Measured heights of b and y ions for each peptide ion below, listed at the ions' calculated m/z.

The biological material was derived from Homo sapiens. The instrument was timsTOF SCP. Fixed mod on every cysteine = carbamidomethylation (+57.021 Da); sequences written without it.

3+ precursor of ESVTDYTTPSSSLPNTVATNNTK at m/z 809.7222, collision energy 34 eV
217.082	72% (b(2))
362.203	51% (y(3))
417.198	73% (b(4))
476.246	47% (y(4))
530.275	100% (y(10)++)
532.225	49% (b(5))
577.294	39% (y(5))
648.331	27% (y(6))
695.288	55% (b(6))
747.400	10% (y(7))
765.892	34% (y(15)++)
796.336	23% (b(7))
816.415	23% (y(16)++)
848.447	45% (y(8))
866.939	24% (y(17)++)
897.384	47% (b(8))
962.490	26% (y(9))
1059.543	41% (y(10))
1081.468	55% (b(10))
1168.500	26% (b(11))
1172.627	31% (y(11))
1255.532	54% (b(12))

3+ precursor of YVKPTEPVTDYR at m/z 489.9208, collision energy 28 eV
263.139	95% (b(2))
338.182	81% (y(2))
453.209	56% (y(3))
457.753	100% (b(8)++)
488.287	25% (b(4))
490.738	23% (y(8)++)
554.257	57% (y(4))
603.312	66% (y(10)++)
653.325	52% (y(5))
718.377	40% (b(6))
750.378	31% (y(6))

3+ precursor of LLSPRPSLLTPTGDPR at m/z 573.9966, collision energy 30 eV
272.172	56% (y(2))
321.664	100% (y(6)++)
489.311	55% (b(9)++)
545.268	40% (y(5))
642.321	44% (y(6))
747.407	70% (y(14)++)
864.530	48% (b(8))
977.614	38% (b(9))
1078.662	48% (b(10))
1493.807	6% (y(14))

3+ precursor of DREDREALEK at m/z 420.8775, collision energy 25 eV
272.135	22% (b(2))
276.155	23% (y(2))
336.657	22% (b(5)++)
389.239	11% (y(3))
401.178	14% (b(3))
430.727	42% (y(7)++)
436.696	36% (b(7)++)
460.277	11% (y(4))
493.239	51% (b(8)++)
516.205	19% (b(4))
557.760	100% (b(9)++)
573.299	9% (y(9)++)
589.319	3% (y(5))
672.306	14% (b(5))
872.386	9% (b(7))

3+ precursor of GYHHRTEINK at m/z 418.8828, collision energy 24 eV
252.145	26% (y(4)++)
358.151	33% (b(3))
380.719	44% (y(6)++)
441.204	46% (b(7)++)
449.249	100% (y(7)++)
497.746	41% (b(8)++)
503.282	32% (y(4))
517.778	37% (y(8)++)
554.768	51% (b(9)++)
604.330	8% (y(5))
651.311	16% (b(5))
752.359	22% (b(6))
760.431	20% (y(6))
881.401	26% (b(7))
897.490	25% (y(7))

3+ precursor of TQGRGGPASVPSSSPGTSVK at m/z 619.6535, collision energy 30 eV
363.188	28% (b(8)++)
406.704	20% (b(9)++)
456.238	8% (b(10)++)
473.746	100% (y(10)++)
523.280	29% (y(11)++)
588.335	42% (y(6))
675.367	23% (y(7))
725.369	28% (b(8))
762.399	21% (y(8))
812.401	23% (b(9))
849.431	18% (y(9))
911.469	47% (b(10))
946.484	42% (y(10))

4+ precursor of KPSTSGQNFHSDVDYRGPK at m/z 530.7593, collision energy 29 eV
226.155	33% (b(2))
301.187	31% (y(3))
310.679	100% (y(5)++)
313.187	14% (b(3))
400.698	32% (b(8)++)
414.235	25% (b(4))
417.727	21% (y(7)++)
457.288	22% (y(4))
475.241	30% (y(8)++)
518.757	48% (y(9)++)
542.762	43% (b(10)++)
558.288	37% (b(6))
587.286	43% (y(10)++)
620.352	26% (y(5))
643.792	49% (b(12)++)
660.820	35% (y(11)++)
686.347	35% (b(7))
717.842	3% (y(12)++)
735.378	18% (y(6))
750.839	29% (b(14)++)
781.871	27% (y(13)++)
800.390	17% (b(8))
810.382	24% (y(14)++)
853.898	28% (y(15)++)
938.932	22% (b(17)++)
947.458	14% (b(9))
947.938	31% (y(17)++)
949.474	25% (y(8))
1036.506	21% (y(9))
1173.565	13% (y(10))

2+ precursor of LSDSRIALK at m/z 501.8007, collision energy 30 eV
559.283	79% (b(5))
672.367	42% (b(6))
687.451	100% (y(6))
743.405	58% (b(7))
802.478	59% (y(7))
856.489	58% (b(8))
889.510	100% (y(8))

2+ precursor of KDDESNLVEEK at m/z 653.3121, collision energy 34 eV
276.155	25% (y(2))
359.156	43% (b(3))
405.198	100% (y(3))
488.199	30% (b(4))
504.266	46% (y(4))
689.274	30% (b(6))
731.393	25% (y(6))
802.358	35% (b(7))
818.425	46% (y(7))
901.426	29% (b(8))
1030.469	34% (b(9))
1062.495	22% (y(9))
1159.511	10% (b(10))
1177.522	25% (y(10))

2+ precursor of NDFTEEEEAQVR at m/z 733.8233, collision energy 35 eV
230.077	27% (b(2))
274.187	25% (y(2))
377.146	100% (b(3))
402.246	37% (y(3))
473.283	41% (y(4))
478.193	58% (b(4))
602.326	27% (y(5))
607.236	40% (b(5))
731.368	83% (y(6))
736.278	35% (b(6))
860.411	30% (y(7))
865.321	20% (b(7))
989.453	67% (y(8))
994.364	7% (b(8))
1065.401	18% (b(9))
1090.501	32% (y(9))
1237.570	11% (y(10))

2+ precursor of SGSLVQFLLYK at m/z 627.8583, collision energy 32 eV
232.093	42% (b(3))
310.176	46% (y(2))
345.177	88% (b(4))
423.260	39% (y(3))
444.245	70% (b(5))
536.344	54% (y(4))
572.304	40% (b(6))
683.413	100% (y(5))
719.372	19% (b(7))
811.471	75% (y(6))
832.456	43% (b(8))
910.540	90% (y(7))
945.540	10% (b(9))
1023.624	25% (y(8))
1108.604	24% (b(10))
1110.656	9% (y(9))
1167.677	28% (y(10))

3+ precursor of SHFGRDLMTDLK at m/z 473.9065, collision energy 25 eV
225.098	69% (b(2))
260.197	100% (y(2))
372.167	91% (b(3))
375.224	48% (y(3))
407.204	84% (b(7)++)
472.724	84% (b(8)++)
476.271	20% (y(4))
523.248	51% (b(9)++)
524.776	95% (y(9)++)
580.761	96% (b(10)++)
585.289	62% (b(5))
598.311	100% (y(10)++)
666.840	58% (y(11)++)
700.316	70% (b(6))
720.396	20% (y(6))
813.400	52% (b(7))
1160.515	20% (b(10))

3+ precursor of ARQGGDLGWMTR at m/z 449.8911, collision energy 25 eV
175.119	7% (y(1))
228.146	53% (b(2))
276.167	65% (y(2))
356.204	64% (b(3))
378.193	61% (b(8)++)
407.207	67% (y(3))
470.247	30% (b(5))
471.233	66% (b(9)++)
585.274	100% (b(6))
587.277	79% (b(11)++)
593.286	93% (y(4))
650.308	95% (y(5))
698.358	44% (b(7))
755.379	33% (b(8))
941.459	42% (b(9))